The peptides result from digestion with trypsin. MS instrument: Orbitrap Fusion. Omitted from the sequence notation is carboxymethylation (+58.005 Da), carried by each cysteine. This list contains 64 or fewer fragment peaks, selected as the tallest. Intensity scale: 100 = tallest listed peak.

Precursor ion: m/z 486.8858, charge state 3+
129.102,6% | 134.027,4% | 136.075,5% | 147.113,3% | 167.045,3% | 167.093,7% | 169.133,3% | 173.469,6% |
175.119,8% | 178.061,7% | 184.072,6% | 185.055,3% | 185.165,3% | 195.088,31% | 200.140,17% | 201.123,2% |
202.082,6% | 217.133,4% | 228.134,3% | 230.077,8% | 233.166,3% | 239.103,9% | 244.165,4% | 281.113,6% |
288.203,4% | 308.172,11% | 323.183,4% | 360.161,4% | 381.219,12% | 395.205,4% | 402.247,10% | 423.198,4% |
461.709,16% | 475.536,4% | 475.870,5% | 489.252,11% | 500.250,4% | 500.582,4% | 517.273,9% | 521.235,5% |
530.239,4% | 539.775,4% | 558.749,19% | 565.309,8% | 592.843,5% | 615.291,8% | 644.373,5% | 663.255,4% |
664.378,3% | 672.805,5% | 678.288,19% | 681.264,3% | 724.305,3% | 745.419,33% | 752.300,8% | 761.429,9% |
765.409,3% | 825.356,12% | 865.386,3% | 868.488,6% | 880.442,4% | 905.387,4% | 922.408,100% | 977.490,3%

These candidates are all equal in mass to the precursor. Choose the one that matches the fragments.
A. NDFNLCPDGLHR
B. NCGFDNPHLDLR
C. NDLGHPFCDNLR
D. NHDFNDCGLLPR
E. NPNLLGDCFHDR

Best fit: C

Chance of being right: 0.99
Assignments: 167.093 is internal GH-CO, 175.119 is y1, 195.088 is internal GH, 200.140 is internal NL-CO, 202.082 is a2, 228.134 is internal NL, 230.077 is b2, 288.203 is y2, 308.172 is internal LGH, 402.247 is y3, 423.198 is internal DLGH, 461.709 is y7++, 500.250 is y4-NH3, 517.273 is y4, 521.235 is y8-H2O++, 530.239 is y8++, 558.749 is y9++, 615.291 is y10++, 672.805 is y11++, 678.288 is y5, 825.356 is y6, 905.387 is y7-NH3, 922.408 is y7